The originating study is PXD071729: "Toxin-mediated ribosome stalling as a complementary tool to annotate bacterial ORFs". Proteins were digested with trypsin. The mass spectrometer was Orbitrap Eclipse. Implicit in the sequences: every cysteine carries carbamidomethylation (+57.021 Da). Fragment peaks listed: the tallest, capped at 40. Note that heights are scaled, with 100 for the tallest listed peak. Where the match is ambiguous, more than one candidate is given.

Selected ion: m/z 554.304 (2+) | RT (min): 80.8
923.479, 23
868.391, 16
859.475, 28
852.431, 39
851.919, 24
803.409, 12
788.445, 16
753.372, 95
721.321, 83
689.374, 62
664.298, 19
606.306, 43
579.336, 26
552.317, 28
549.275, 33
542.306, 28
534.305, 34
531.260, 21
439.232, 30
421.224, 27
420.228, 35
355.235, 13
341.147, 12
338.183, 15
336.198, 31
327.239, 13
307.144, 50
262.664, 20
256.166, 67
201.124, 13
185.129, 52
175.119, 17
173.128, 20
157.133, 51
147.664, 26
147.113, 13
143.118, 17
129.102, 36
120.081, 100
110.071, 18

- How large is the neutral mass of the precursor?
  Take the m/z, subtract 1.00728, multiply what remains by 2, and you get 1106.593 Da.

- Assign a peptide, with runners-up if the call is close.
  ALAVFGGM[+15.9949]GLR
Confidence: very strong

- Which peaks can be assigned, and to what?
    120.081 immonium F
  157.133 a2
  175.119 y1
  185.129 b2
  256.166 b3
  327.239 a4
  355.235 b4
  542.306 y6-CH4SO
  606.306 y6
  689.374 y7-CH4SO
  753.372 y7
  788.445 y8-CH4SO
  859.475 y9-CH4SO
  923.479 y9

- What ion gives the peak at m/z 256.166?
  m/z 256.166 represents b3, namely the first 3 residues (ALA), charge 1+.

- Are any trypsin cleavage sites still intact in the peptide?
  Missed cleavages: none.

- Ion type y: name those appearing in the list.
  y1, y6, y7 and y9.

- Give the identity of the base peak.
  Ion immonium F is the peak at m/z 120.081: the immonium ion of phenylalanine.